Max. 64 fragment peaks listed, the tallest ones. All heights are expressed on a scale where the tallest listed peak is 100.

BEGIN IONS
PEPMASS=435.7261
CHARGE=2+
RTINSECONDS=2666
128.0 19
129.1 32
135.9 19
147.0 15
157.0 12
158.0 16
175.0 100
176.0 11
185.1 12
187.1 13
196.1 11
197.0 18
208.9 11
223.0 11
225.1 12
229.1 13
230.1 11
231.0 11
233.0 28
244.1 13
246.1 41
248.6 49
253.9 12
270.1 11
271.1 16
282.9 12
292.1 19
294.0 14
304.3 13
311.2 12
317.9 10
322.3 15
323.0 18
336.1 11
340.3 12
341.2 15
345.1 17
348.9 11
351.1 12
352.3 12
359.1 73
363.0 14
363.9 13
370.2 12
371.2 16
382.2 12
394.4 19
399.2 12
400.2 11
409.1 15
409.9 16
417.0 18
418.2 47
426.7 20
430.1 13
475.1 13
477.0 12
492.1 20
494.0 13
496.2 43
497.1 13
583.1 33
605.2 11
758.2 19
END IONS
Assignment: QDPGQGLR (confidence 90%)
Modifications: none
Calculated monoisotopic mass: 869.4355 Da
Intensity explained: 20%
Cleavages seen: 5 of 7
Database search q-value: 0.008
Neutral mass: 869.438 Da
Order not fixed by the main ion series: Q1-D2, G4-Q5
Peak labels:
157.0 → y1-H2O
175.0 → y1
244.1 → b2
271.1 → y2-NH3
323.0 → b3-H2O
341.2 → b3
345.1 → y3
426.7 → p-H2O++
583.1 → b6

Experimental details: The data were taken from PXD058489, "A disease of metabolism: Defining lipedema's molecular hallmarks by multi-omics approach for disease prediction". The sample was obtained from Homo sapiens. Sample conditions: run type: fraction series; material: subcutaneous adipose tissue; fraction: gel slice 1. The proteins were cleaved with trypsin. Instrument | Orbitrap Fusion Lumos. The fragment scans are low resolution (about ±0.5 m/z).